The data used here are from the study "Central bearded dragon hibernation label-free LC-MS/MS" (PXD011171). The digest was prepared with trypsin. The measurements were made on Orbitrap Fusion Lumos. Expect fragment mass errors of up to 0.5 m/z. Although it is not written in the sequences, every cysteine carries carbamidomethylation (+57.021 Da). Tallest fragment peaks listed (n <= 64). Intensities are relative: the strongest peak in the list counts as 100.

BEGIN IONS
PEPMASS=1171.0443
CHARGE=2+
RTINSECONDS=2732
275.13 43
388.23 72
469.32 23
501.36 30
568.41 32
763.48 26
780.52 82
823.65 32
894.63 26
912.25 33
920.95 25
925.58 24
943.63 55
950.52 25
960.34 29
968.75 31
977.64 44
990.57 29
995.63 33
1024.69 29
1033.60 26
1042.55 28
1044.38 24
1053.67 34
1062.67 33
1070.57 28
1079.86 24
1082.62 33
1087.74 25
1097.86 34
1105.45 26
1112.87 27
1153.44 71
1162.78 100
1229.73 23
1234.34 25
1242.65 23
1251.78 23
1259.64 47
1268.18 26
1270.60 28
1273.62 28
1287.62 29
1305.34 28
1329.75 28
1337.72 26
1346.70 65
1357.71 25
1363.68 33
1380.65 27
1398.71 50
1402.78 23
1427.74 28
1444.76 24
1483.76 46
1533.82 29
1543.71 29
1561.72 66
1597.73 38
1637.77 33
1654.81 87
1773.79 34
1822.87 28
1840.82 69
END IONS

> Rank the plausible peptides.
{"NCIIWGNHSSTQYPDVNHAK": 0.99}

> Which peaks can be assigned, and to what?
469.32 [y4] | 568.41 [y5] | 780.52 [y7] | 943.63 [y8] | 1259.64 [y11] | 1346.70 [y12] | 1483.76 [y13] | 1597.73 [y14] | 1654.81 [y15] | 1840.82 [y16] | 920.95 [y16++] | 977.64 [y17++] | 275.13 [b2] | 388.23 [b3] | 501.36 [b4] | 995.63 [b8] | 1082.62 [b9] | 1270.60 [b11] | 1398.71 [b12] | 1561.72 [b13] | 1773.79 [b15] | 1062.67 [b18++] | 763.48 [y7-NH3] | 925.58 [y8-H2O] | 1329.75 [y12-NH3] | 1822.87 [y16-H2O] | 1380.65 [b12-H2O] | 1543.71 [b13-H2O] | 1242.65 [y11-NH3 or a11]

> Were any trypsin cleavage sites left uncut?
No missed sites.